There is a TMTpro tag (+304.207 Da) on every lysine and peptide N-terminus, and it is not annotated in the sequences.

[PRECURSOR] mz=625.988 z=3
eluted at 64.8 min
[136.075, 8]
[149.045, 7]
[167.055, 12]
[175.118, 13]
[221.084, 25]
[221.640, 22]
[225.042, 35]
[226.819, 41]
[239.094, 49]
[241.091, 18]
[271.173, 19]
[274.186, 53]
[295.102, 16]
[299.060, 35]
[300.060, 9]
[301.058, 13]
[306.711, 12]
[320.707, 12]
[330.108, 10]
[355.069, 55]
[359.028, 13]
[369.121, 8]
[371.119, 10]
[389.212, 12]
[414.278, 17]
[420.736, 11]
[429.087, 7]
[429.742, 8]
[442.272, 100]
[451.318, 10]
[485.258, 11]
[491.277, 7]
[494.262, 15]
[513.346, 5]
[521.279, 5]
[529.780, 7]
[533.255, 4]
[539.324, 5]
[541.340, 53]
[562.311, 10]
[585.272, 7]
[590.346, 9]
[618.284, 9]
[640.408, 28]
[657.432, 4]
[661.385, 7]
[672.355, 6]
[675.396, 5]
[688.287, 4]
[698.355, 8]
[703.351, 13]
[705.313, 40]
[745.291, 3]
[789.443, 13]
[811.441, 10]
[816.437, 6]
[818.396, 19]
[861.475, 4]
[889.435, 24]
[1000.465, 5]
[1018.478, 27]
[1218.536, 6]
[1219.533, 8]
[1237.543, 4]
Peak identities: 442.272 = b1, 541.340 = b2, 274.186 = y2, 705.313 = y6, 640.408 = b3, 1018.478 = y9, 889.435 = y8, 221.640 = b1^2, 271.173 = b2^2, 818.396 = y7, 414.278 = a1, 494.262 = b5^2, 175.118 = y1, 320.707 = b3^2, 389.212 = y3, 485.258 = b5-18^2, 420.736 = b4-18^2, 618.284 = y5, 429.742 = b4^2, 1219.533 = y10-18 13C, 529.780 = b6^2, 1218.536 = y10-18, 513.346 = a2, 1000.465 = y9-18, 688.287 = y6-17
Peptide call: HVVW(diox)EALSNDDVR
Probability correct: 90%
Modifications: dioxidation on W4
Chemical formula: C75[13C]7H127N21[15N]2O27
Theoretical neutral mass: 1874.9447 Da
Intensity explained: 50%
Backbone bonds with an ion: 11 of 12
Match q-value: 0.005
From protein: Molybdopterin oxidoreductase, iron-sulfur binding subunit (hmoA, Q6MML9)
Residues: 216-228
Taxon: Bdellovibrio bacteriovorus
Measured neutral mass: 1874.942 Da

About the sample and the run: Cleavage enzyme: trypsin. MS/MS acquired on Orbitrap Fusion Lumos.